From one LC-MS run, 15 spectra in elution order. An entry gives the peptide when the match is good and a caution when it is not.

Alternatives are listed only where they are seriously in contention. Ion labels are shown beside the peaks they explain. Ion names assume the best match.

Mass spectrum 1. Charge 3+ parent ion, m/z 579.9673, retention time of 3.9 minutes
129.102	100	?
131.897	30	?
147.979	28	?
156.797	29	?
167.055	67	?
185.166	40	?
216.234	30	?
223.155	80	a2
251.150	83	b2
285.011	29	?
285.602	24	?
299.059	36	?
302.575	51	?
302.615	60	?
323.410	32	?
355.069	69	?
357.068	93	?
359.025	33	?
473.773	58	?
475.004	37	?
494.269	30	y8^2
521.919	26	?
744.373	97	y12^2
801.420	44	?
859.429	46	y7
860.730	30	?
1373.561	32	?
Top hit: HLEEIEKGQKEQNR
How sure: weak, 60%
Other candidates: anything else (weak, 40%)

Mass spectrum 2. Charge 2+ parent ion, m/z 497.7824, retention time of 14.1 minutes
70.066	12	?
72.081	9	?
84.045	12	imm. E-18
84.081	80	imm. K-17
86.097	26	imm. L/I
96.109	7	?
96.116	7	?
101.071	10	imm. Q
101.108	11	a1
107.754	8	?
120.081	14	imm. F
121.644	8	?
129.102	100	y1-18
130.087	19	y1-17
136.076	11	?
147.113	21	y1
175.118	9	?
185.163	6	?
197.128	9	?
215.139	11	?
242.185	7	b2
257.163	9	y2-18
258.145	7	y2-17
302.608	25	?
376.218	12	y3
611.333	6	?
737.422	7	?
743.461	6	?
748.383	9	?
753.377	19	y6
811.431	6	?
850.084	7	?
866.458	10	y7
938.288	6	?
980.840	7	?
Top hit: KLEFTTQK
How sure: very strong, 98%
Other candidates: none
Molecular formula: C45H75N11O14

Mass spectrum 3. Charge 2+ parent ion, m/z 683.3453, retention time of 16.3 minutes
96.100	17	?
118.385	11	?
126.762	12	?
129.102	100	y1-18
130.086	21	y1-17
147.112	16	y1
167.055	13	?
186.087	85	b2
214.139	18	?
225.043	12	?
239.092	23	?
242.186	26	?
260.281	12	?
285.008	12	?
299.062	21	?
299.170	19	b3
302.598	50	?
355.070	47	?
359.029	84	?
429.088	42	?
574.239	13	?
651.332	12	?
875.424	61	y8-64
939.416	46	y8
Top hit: ANLKPM[Oxidation]DSFAQK
How sure: strong, 90%
Other candidates: none
Molecular formula: C59H96N16O19S

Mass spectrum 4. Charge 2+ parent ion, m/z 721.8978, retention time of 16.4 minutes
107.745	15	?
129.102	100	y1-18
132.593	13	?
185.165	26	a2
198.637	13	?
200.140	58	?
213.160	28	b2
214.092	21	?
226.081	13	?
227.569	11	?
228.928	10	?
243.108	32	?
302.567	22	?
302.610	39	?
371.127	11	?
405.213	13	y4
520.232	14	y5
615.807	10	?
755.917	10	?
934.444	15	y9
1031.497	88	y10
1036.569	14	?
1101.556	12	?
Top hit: LVAKPTVVDDNGSK
How sure: strong, 90%
Other candidates: none
Molecular formula: C62H107N17O22

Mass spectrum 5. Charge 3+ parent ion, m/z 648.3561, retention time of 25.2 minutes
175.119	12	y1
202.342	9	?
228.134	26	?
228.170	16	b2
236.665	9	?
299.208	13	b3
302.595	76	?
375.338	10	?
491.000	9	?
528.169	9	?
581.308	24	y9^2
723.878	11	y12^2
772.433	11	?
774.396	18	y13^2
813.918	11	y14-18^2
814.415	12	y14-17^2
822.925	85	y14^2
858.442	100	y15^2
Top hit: VKAPTGLDQNRVPYTQR
How sure: strong, 90%
Other candidates: none
Molecular formula: C84H139N27O26

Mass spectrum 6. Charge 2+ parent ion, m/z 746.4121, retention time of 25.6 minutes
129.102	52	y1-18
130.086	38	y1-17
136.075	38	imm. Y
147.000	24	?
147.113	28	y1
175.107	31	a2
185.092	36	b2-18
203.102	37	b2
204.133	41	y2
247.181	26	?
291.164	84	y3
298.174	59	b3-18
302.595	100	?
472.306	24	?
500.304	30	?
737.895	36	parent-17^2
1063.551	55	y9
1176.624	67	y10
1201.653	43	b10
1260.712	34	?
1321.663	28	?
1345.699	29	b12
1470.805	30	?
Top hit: TTIIVREPYQSGK
How sure: very strong, 99%
Other candidates: none
Molecular formula: C66H110N18O21

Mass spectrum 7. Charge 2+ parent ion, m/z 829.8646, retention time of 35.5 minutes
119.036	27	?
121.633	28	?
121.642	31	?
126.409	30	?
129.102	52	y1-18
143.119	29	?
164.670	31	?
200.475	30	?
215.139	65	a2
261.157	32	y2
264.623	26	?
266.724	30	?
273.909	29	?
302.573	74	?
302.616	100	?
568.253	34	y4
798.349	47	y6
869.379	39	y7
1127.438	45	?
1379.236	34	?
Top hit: ELTSTEEATEFC[Carbamidomethyl]NK
How sure: strong, 90%
Other candidates: none
Molecular formula: C68H107N17O29S

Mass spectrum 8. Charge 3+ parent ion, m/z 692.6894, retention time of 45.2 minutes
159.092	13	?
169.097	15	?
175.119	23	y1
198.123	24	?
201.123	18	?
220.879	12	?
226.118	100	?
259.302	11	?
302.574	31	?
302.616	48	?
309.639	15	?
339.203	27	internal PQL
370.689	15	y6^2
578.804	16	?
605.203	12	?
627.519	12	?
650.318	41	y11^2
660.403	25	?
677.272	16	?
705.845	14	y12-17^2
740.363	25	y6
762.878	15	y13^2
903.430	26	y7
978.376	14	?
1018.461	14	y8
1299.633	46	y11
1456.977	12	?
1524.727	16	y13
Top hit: VNPQLPQPAIDYPHETTR
How sure: strong, 90%
Other candidates: none
Molecular formula: C92H142N26O29

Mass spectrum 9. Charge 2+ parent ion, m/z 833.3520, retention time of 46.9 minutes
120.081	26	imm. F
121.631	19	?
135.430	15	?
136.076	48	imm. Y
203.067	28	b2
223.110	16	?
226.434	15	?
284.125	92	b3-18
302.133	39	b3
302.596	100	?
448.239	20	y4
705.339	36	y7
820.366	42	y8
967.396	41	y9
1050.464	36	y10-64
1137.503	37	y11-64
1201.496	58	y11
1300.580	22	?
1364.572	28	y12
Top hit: DSVYSFM[Oxidation]DGAEEATK
How sure: very strong, 99%
Other candidates: none
Molecular formula: C70H104N16O29S

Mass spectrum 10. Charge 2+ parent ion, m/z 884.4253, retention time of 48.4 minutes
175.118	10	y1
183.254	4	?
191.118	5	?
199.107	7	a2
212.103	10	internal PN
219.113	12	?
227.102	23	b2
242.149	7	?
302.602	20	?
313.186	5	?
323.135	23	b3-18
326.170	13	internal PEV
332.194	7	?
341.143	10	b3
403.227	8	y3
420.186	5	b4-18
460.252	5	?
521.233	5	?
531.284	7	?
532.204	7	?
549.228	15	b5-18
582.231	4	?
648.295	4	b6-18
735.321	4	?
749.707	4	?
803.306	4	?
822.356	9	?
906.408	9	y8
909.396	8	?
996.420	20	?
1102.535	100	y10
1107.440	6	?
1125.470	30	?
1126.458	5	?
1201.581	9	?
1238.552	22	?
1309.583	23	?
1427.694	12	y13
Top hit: EPNPEVPVSTAEDLDR
How sure: strong, 90%
Other candidates: none
Molecular formula: C74H118N20O30

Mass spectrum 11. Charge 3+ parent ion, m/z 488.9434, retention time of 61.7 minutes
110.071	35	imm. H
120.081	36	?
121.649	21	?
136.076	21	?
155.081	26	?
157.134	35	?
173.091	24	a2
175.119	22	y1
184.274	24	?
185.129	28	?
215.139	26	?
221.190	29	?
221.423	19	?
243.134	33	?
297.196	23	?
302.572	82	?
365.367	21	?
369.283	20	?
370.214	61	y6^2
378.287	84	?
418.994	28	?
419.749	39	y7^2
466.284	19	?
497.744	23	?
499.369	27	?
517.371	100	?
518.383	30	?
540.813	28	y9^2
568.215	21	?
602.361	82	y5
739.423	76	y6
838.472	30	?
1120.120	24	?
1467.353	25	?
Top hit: EAALEIVHLINSR
How sure: strong, 90%
Other candidates: none
Molecular formula: C64H109N19O20

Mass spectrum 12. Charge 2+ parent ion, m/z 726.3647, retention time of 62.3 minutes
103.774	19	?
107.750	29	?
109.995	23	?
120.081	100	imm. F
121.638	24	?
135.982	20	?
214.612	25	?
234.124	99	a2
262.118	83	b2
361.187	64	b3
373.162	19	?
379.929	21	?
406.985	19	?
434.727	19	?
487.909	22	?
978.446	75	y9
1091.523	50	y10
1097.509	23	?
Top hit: NFVLC[Carbamidomethyl]AETLADAK
How sure: strong, 90%
Other candidates: none
Molecular formula: C63H102N16O21S

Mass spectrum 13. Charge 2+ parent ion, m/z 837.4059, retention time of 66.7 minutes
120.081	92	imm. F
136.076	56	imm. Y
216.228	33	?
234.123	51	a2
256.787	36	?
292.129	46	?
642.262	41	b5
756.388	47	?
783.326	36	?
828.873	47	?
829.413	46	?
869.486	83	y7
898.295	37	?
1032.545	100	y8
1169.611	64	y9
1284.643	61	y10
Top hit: NFQDHYLTFSVFR
How sure: strong, 90%
Other candidates: none
Molecular formula: C79H108N20O21

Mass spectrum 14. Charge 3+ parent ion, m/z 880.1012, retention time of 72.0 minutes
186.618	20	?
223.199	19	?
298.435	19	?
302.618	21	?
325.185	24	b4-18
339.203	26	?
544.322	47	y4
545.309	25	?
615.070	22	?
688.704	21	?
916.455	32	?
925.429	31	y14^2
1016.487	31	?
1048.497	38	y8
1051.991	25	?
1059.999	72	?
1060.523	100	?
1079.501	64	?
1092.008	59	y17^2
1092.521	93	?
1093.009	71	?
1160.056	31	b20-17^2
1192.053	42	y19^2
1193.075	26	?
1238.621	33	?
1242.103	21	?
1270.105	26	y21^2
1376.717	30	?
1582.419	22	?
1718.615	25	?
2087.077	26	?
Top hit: VGVSISFVSNREEWEM[Oxidation]LDQIQR
How sure: strong, 90%
Other candidates: none
Molecular formula: C114H180N32O38S

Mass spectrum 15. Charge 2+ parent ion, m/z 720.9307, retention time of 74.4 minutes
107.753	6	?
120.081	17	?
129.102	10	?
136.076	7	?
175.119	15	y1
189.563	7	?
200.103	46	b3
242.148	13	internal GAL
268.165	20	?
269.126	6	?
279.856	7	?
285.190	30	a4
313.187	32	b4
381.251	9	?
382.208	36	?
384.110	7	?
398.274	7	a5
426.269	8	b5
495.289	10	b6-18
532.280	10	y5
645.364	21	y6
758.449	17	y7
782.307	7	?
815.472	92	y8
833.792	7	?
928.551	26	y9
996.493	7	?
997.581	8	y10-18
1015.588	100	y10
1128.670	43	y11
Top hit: AGALLSIGILNSGVR
How sure: very strong, 99%
Other candidates: none
Molecular formula: C63H113N19O19

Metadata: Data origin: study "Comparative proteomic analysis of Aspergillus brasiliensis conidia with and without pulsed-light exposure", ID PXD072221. The sample material stems from Aspergillus brasiliensis CBS 101740. Conditions of this sample: strain: CBS 101740; material: conidia; treatment: untreated control; dose: 0 J/cm2. Peptides were produced with trypsin as the protease. Data acquired on Q Exactive HF.